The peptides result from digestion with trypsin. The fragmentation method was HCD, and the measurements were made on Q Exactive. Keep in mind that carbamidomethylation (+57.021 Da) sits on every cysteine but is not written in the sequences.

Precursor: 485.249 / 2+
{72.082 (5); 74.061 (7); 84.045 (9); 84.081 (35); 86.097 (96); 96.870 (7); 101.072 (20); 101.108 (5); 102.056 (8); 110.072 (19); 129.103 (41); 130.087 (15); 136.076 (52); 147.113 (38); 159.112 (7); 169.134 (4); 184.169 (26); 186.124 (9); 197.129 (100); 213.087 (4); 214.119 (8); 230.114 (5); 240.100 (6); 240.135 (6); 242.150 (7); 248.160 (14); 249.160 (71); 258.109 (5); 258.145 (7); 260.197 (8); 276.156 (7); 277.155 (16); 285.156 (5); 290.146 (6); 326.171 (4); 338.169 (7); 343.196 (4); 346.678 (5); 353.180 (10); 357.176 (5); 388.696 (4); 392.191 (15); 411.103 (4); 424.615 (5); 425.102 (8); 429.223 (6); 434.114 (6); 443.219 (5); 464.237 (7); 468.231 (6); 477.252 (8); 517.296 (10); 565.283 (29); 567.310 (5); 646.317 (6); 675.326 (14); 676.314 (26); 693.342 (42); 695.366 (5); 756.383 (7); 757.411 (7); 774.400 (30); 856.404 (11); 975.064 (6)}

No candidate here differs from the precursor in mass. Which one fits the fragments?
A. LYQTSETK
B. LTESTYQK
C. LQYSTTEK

Option A, LYQTSETK. Number of matched b and y ions: 7 for A, 2 for B and 5 for C.

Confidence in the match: 99%
Ions assigned: 86.097 (immonium L/I), 249.160 (a2), 136.076 (immonium Y), 693.342 (y6), 129.103 (y1-H2O), 147.113 (y1), 84.081 (immonium K-NH3), 565.283 (y5), 676.314 (y6-NH3), 101.072 (immonium Q), 277.155 (b2), 130.087 (y1-NH3), 675.326 (y6-H2O), 248.160 (y2), 856.404 (y7), 84.045 (immonium E-H2O), 102.056 (immonium E), 74.061 (immonium T), 464.237 (y4), 338.169 (y6-H2O++), 230.114 (internal QT), 101.108 (immonium K)